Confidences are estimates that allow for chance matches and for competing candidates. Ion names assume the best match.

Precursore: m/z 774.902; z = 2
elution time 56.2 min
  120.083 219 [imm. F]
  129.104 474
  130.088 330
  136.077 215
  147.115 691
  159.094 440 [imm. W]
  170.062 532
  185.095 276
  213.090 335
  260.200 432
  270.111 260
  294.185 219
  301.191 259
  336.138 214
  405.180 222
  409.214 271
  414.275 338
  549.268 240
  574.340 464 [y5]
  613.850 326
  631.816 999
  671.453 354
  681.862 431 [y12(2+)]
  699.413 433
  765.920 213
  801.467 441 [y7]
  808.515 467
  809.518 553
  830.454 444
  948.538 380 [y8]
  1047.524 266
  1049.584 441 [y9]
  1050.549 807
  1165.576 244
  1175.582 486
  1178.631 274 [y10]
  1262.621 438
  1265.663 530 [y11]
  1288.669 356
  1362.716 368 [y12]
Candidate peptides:
* WPSETFNITQLGR [secure]
PTMs: none | Intensity explained: 25% | Cleavages seen: 7 of 12 | Observed mass: 1547.789 Da | Order not shown by the fragments: N7-I8, T9-R13

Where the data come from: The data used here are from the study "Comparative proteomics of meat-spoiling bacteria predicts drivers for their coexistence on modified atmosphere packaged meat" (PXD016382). Sample details: material: bacterial cells; medium: meat simulation medium; time: exponential growth phase. Protein cleavage by trypsin. Acquisition: HCD on Q Exactive HF-X.